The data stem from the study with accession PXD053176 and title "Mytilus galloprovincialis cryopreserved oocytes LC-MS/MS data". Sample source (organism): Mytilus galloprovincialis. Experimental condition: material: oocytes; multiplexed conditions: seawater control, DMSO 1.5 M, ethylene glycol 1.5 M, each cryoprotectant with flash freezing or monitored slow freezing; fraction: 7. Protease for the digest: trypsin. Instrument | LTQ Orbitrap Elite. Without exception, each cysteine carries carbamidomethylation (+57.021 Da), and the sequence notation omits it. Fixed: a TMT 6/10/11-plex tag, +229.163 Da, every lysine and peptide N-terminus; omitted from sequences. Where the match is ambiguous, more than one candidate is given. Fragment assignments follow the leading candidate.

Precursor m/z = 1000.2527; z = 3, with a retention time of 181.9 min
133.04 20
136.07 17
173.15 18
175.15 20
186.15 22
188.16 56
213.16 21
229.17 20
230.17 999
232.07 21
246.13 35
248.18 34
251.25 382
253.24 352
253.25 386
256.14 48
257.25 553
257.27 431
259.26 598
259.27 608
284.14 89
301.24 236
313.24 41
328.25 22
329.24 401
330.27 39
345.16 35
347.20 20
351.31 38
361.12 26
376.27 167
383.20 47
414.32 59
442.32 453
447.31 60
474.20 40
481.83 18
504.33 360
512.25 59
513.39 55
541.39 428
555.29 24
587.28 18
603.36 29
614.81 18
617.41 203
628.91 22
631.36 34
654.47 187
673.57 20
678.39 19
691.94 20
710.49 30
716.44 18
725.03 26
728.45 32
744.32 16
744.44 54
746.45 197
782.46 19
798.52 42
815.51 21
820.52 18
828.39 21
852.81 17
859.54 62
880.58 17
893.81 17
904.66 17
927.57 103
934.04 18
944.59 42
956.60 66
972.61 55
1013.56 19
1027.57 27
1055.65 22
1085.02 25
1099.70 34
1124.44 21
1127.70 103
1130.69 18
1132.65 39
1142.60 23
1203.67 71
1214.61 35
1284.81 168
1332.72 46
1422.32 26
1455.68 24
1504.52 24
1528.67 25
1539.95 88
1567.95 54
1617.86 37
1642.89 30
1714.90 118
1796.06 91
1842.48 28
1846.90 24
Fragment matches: 376.27 -> y1+ +K, 447.31 -> y2+ +A, 504.33 -> y3+ +G, 617.41 -> y4+ +I, 746.45 -> y5+ +E, 859.54 -> y6+ +I, 972.61 -> y7+ +L, 1132.65 -> y8+ +C, 1203.67 -> y9+ +A, 1332.72 -> y10+ +E, 1617.86 -> y12+ +WV, 329.24 -> b1+ +V, 442.32 -> b2+ +L, 541.39 -> b3+ +V, 654.47 -> b4+ +I, 798.52 -> b6+ +GS, 927.57 -> b7+ +E, 1284.81 -> b8+ +K, 1567.95 -> b10+ +PW, 1796.06 -> b12+ +VE, 934.04 -> b13++ +A, 728.45 -> y5-H2O+, 301.24 -> a1+, 414.32 -> a2+, 513.39 -> a3+, 1539.95 -> a10+, 345.16 -> internal ACL, 361.12 -> internal EAC, 383.20 -> internal PWV, 474.20 -> internal EACL, 512.25 -> internal PWVE, 631.36 -> internal GSEK, 133.04 -> imm(C(cam)), 230.17 -> intact tag
Peptide call: VLVIGSEKPWVEACLIEIGAK
Assignment confidence: very likely, 85%
Runners-up: VLVIGSEKPWVEACLLEIGAK (long shot, 15%)
The I/L forms fit the peaks equally well.
Elemental formula: C130[13C]12H235N28[15N]3O36S; Monoisotopic mass: 2997.7545 Da; Precursor error: -6.1 ppm; Cleavages seen: 19 of 20; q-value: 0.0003; Stretches of unproven order: G5-S6